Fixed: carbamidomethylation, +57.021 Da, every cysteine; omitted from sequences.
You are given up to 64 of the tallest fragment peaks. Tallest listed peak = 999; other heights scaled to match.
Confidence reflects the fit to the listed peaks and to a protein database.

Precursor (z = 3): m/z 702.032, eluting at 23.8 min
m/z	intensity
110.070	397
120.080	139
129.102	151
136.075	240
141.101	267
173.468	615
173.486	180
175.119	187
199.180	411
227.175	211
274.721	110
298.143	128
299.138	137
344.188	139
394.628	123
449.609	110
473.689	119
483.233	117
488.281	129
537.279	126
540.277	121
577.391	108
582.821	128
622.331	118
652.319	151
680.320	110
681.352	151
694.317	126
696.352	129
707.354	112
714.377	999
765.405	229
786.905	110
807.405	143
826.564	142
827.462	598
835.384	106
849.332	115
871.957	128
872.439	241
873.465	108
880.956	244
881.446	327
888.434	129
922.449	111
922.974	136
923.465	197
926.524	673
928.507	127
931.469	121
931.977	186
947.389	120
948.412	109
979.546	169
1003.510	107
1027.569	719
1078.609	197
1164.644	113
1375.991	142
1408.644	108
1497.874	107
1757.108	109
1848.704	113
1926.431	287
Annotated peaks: 110.07 = imm(H); 120.08 = imm(F); 136.08 = imm(Y); 175.12 = y1; 344.19 = b2; 488.28 = y4; 582.82 = y10^2; 681.35 = y12-18^2; 696.35 = precursor-17^3; 707.35 = b5-18; 714.38 = y6; 807.41 = y14^2; 827.46 = y7; 871.96 = y15-18^2; 872.44 = y15-17^2; 880.96 = y15^2; 922.45 = b7-18; 922.97 = y16-17^2; 926.52 = y8; 931.47 = y16^2; 931.98 = y16^2 13C; 1027.57 = y9; 1164.64 = y10
Call: K(gg)TFAYTNHTVLPEALER, 99%
Formula: C94H146N26O29; Calculated monoisotopic mass: 2103.0749 Da; Share of listed intensity explained: 48%; Bond coverage: 10 of 16; Source protein: Glycogen phosphorylase, liver form (Pygl, Q9ET01); Organism: Mus musculus; Order not shown by the fragments: A4-N7, P12-E13, A14-E16

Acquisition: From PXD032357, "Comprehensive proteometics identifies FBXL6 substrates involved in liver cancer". The sample was taken from Mus musculus. The sample: material: liver tissue; health: tumour-adjacent tissue. The sample was digested using trypsin. Instrument: Orbitrap Fusion, HCD.